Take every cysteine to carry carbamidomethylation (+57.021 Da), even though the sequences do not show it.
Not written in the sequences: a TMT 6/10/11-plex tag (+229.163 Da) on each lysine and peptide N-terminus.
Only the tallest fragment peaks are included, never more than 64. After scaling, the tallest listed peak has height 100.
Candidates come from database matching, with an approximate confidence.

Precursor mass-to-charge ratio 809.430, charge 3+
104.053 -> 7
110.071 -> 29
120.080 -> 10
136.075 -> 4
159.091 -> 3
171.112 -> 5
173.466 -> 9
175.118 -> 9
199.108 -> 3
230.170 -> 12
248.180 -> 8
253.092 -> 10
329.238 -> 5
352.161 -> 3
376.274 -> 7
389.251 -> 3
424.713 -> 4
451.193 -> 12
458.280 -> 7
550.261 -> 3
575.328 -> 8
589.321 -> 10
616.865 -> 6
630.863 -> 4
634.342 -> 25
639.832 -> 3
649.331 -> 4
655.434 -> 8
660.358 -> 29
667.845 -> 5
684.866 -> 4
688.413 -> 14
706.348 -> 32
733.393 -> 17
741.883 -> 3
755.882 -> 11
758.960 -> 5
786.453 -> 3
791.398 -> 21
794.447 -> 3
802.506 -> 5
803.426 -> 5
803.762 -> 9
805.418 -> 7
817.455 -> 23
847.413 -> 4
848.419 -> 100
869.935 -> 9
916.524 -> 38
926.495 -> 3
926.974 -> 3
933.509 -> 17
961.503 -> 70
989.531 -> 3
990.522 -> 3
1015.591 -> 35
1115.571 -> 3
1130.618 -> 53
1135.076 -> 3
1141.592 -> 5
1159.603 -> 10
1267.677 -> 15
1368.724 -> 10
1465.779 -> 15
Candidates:
#1 VEMAMGLPTHDVVELWTIR, firm
Chemical formula: C106[13C]4H177N26[15N]O30S2
Calculated mass: 2425.2701 Da
Share of listed intensity explained: 87%
Bond coverage: 17 of 18
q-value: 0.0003
Organism: Chaetomium thermophilum
Measured neutral mass: 2425.268 Da
Residues whose order the peaks leave open: T17-I18
Fragment ions: [(848.42, "b6"), (961.50, "b7"), (1130.62, "y9"), (916.52, "y7"), (1015.59, "y8"), (706.35, "b11++"), (110.07, "imm(H)"), (660.36, "b4"), (634.34, "y10++"), (817.46, "y6"), (791.40, "b5"), (933.51, "a7"), (733.39, "y12++"), (1465.78, "y12"), (1267.68, "y10"), (688.41, "y5"), (451.19, "PTHD internal"), (230.17, "whole tag"), (755.88, "b12++"), (1159.60, "b9"), (589.32, "b3"), (1368.72, "y11"), (253.09, "HD internal"), (803.76, "precursor-H2O+++ iso1"), (869.94, "b14++"), (175.12, "y1"), (575.33, "y4"), (458.28, "b2"), (805.42, "b13++"), (104.05, "imm(M)"), (803.43, "precursor-H2O+++"), (171.11, "GL internal"), (1141.59, "b9-H2O"), (329.24, "b1"), (684.87, "y11++"), (649.33, "PTHDVV internal"), (389.25, "y3"), (159.09, "imm(W)"), (639.83, "b10-H2O++"), (550.26, "PTHDV internal"), (352.16, "HDV internal"), (199.11, "PT internal")]

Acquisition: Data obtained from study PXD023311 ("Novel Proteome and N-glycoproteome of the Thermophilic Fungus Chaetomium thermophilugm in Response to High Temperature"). The sample analysed here came from Thermochaetoides thermophila. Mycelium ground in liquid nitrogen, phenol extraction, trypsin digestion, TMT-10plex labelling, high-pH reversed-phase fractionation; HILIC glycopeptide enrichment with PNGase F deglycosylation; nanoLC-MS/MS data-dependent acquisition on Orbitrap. The sample: strain: CGMCC 3.17990; material: mycelium; medium: CCM medium; time: 3 days growth; temperature: 30, 50 and 55 °C mixed in one TMT set; fraction: 11. Proteins were proteolysed with trypsin. The instrument in this experiment was Q Exactive Plus; ions were fragmented by HCD.